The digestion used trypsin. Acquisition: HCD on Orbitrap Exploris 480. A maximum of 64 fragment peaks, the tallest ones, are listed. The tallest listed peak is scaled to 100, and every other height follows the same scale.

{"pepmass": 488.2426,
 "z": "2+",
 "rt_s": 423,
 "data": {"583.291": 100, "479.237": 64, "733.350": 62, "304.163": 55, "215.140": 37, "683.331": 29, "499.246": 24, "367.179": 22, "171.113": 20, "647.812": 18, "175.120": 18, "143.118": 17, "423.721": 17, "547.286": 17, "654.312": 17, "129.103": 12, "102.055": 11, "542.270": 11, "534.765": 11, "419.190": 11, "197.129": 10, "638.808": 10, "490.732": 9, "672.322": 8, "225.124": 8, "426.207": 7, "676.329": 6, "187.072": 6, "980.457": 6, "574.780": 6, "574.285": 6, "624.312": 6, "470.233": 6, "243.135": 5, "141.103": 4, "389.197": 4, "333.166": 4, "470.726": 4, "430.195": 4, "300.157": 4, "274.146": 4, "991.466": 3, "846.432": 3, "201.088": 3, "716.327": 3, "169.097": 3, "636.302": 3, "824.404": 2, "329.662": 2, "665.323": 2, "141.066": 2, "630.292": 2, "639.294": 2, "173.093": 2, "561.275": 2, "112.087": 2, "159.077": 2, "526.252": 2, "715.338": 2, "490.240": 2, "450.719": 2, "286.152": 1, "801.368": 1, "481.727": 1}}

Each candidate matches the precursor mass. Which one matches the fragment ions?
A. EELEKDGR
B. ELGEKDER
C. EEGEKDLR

The answer is ELGEKDER, option B. Compare the matched b and y ions: 4 for A, 14 for B and 4 for C.

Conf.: 99%
Peak identities:
479.237	p-18^2+
733.350	y(6)
304.163	y(2)
215.140	a(2)
367.179	y(6)^2+
171.113	LG internal
175.120	y(1)
143.118	LG-28 internal
423.721	y(7)^2+
547.286	y(4)
654.312	b(6)-18
102.055	a(1)
419.190	y(3)
672.322	b(6)
225.124	b(2)-18
676.329	y(5)
187.072	GE internal
243.135	b(2)
430.195	GEKD internal
300.157	b(3)
274.146	y(4)^2+
846.432	y(7)
716.327	y(6)-17
329.662	y(5)-18^2+
112.087	imm(R-17)
159.077	GE-28 internal
715.338	y(6)-18
286.152	y(2)-18
801.368	b(7)